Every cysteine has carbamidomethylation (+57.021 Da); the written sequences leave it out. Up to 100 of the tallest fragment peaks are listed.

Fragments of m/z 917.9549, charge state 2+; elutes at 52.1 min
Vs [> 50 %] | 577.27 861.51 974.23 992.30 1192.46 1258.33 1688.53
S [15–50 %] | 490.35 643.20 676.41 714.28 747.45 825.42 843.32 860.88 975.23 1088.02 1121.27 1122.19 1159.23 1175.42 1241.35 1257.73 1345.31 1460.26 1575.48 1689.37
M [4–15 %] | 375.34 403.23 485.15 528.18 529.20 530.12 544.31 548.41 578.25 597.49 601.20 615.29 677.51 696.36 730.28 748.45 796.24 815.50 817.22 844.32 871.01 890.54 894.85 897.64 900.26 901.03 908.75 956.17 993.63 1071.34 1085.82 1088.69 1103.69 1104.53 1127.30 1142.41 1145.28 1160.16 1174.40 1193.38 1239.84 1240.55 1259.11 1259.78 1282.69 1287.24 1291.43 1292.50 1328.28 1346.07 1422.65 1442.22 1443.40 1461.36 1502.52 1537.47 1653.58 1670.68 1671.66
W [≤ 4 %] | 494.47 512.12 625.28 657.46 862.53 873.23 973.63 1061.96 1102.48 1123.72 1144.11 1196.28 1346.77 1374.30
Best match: ALLDMVAEMNAVSDDIK (confidence 99%)
Chemical formula: C77H131N19O28S2; Calculated mass: 1833.8852 Da; Explained intensity: 75%; Backbone bonds with an ion: 14 of 16; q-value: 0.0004; Protein: HAMP domain-containing protein (FXB42_13780, A0A5D0WIE9); Precursor neutral mass: 1833.895 Da; Peptide ends: one end was not made by the enzyme; Order not shown by the fragments: A1-L3
Annotated peaks:
577.27 y5
1192.46 y11
1258.33 b12
861.51 y8
992.30 y9
974.23 b9
1688.53 b16
1121.27 y10
1159.23 b11
843.32 b8
643.20 b6
747.45 y7
676.41 y6
1345.31 b13
714.28 b7
1241.35 b12-NH3
490.35 y4
1689.37 b16 isotope
975.23 b9 isotope
1175.42 y11-NH3
1575.48 b15
1122.19 y10 isotope
1291.43 y12
1537.47 y14
1142.41 b11-NH3
1671.66 b16-NH3
908.75 precursor-H2O++
375.34 y3
677.51 y6 isotope
1240.55 b12-H2O
615.29 a6
1193.38 y11 isotope
696.36 b7-H2O
544.31 b5
748.45 y7 isotope
1071.34 b10-NH3
578.25 y5 isotope
730.28 y7-NH3
1422.65 y13
1174.40 y11-H2O
956.17 b9-H2O
1670.68 b16-H2O
1160.16 b11 isotope
1292.50 y12 isotope
625.28 b6-H2O
862.53 y8 isotope

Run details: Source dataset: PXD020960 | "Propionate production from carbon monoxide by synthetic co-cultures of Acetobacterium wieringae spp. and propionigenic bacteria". Species in the dataset: Acetobacterium wieringae and Anaerotignum neopropionicum DSM 3847. Recorded for this sample: strain: Acetobacterium wieringae strain JM + Anaerotignum neopropionicum DSM 3847; material: cell pellet; treatment: carbon monoxide with 20 mM acetate; medium: basal medium with 1 mM formate, 0.1 g/L yeast extract, 20 mM acetate, CO/N2/CO2 (50:30:20) headspace; time: day 15; extract: SDS lysate, in-gel trypsin digest; fraction: gel slice 1. The protease here was trypsin. Precursors were fragmented using CID; instrument: LTQ Orbitrap. Fragment masses are of low resolution, good to about 0.5 m/z.